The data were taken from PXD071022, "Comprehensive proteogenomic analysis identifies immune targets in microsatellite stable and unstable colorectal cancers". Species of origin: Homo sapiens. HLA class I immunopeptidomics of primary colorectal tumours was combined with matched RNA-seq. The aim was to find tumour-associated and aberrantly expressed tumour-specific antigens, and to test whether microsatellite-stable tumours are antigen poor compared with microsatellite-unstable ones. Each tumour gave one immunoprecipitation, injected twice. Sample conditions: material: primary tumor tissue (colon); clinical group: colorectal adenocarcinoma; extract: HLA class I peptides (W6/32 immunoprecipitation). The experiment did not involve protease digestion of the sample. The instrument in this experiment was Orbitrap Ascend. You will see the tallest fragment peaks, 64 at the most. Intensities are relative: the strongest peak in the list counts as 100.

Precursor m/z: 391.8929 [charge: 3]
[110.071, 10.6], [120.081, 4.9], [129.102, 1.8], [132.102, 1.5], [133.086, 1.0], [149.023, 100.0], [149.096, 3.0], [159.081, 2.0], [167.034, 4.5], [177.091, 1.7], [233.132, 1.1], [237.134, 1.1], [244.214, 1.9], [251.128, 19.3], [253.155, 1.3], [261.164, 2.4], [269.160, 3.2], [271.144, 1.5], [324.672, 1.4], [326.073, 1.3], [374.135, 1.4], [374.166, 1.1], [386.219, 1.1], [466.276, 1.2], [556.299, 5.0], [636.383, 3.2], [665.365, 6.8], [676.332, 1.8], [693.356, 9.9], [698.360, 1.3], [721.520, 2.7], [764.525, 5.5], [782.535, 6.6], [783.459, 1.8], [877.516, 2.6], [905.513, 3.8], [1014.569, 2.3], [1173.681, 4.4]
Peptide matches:
* RVWNHIVHL, near certain, 99%
Formula: C55H84N18O11
Calculated monoisotopic mass: 1172.6567 Da
Protein: UDP-glucuronosyltransferase 1A10 (UGT1A10, Q9HAW8)
Protein positions: 206-214
Species: Homo sapiens
Neutral mass: 1172.657 Da
Residues whose order the peaks leave open: R1-N4, I6-V7
Peak annotations: 110.071 = immonium H; 120.081 = b_2-NH3(2+); 132.102 = y_1; 269.160 = y_2; 386.219 = precursor-NH3(3+); 556.299 = b_4; 665.365 = a_5; 676.332 = b_5-NH3; 693.356 = b_5; 877.516 = a_7; 905.513 = b_7